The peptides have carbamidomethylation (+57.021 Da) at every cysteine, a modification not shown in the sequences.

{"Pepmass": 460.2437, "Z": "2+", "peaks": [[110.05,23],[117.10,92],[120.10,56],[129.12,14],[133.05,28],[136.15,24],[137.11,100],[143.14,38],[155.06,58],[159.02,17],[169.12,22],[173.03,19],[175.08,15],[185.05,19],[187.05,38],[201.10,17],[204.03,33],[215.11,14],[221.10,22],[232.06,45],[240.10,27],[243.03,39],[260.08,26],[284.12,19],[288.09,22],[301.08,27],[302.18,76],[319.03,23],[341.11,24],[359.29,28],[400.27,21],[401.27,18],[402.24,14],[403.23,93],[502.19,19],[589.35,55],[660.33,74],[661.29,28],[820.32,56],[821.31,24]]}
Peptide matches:
  VCASVTFK[Label:13C(6)15N(2)] | near certain
Modified residues: a heavy SILAC label on K8
Monoisotopic mass: 918.4724 Da
Precursor mass error: +0.4 ppm
Share of listed intensity explained: 52%
Bonds covered: 7 of 7
Protein: Exportin-2 (CSE1L, P55060)
Species: Homo sapiens
Fragment assignments: immonium F at 120.10; y1-H2O+ at 137.11; y1+ at 155.06; a2+ at 232.06; b2+ at 260.08; y2-H2O+ at 284.12; y2+ at 302.18; y3+ at 403.23; y4+ at 502.19; y5+ at 589.35; y6+ at 660.33; y6+ 13C at 661.29; y7+ at 820.32; y7+ 13C at 821.31

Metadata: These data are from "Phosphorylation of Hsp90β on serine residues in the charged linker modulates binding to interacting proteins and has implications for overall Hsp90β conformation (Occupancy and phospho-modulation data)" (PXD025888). Sample organism: Homo sapiens. Spectra were acquired on Orbitrap Fusion. Expect fragment mass errors of up to 0.5 m/z.